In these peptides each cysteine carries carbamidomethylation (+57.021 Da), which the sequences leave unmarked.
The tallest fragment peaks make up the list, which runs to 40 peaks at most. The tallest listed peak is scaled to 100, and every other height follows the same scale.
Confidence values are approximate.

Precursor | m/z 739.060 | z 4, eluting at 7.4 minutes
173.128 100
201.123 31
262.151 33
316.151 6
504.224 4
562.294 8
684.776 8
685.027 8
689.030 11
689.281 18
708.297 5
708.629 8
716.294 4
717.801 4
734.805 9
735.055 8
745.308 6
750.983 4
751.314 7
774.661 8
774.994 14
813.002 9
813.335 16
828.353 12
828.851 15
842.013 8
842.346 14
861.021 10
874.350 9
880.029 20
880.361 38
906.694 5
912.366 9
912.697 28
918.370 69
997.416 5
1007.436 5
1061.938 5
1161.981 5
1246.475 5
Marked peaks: y2 at 262.151, y5 at 562.294, y9 at 1007.436, y9(2+) at 504.224, y15(2+) at 828.353, y18(2+) at 997.416, y19(2+) at 1061.938, y19(3+) at 708.297, y20(3+) at 750.983, y21(3+) at 774.661, y22(3+) at 813.002, y23(3+) at 842.013, y24(3+) at 861.021, y25(3+) at 880.029, y26(3+) at 918.370, y26(4+) at 689.030, b2 at 201.123, b3 at 316.151, b9-H2O at 813.335, b14-H2O(2+) at 689.281, a2 at 173.128, precursor-NH3(4+) at 734.805, y19(3+) iso1 at 708.629, precursor-NH3(4+) iso1 at 735.055, y20(3+) iso1 at 751.314, y21(3+) iso1 at 774.994, y15(2+) iso1 at 828.851, y23(3+) iso1 at 842.346, y25(3+) iso1 at 880.361
Best hit: SLN[Deamidated]GGSDAQESNHPQHNGDSNEDGKDSR, probability 0.70 or SLNGGSDAQESNHPQHN[Deamidated]GDSNEDGKDSR, probability 0.05 or SLNGGSDAQ[Deamidated]ESNHPQHNGDSNEDGKDSR, probability 0.05
The fragments leave the site open.

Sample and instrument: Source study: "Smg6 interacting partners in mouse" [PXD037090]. The sample was prepared from Mus musculus. Recorded for this sample: material: chromatoid body from testis; genotype: Smg6 germ-cell conditional knockout (Ngn3-Cre); extract: DDX4 immunoprecipitation (chromatoid body isolation). The sample was digested using trypsin. The peptide ions were fragmented by HCD; the mass spectrometer was LTQ Orbitrap Elite.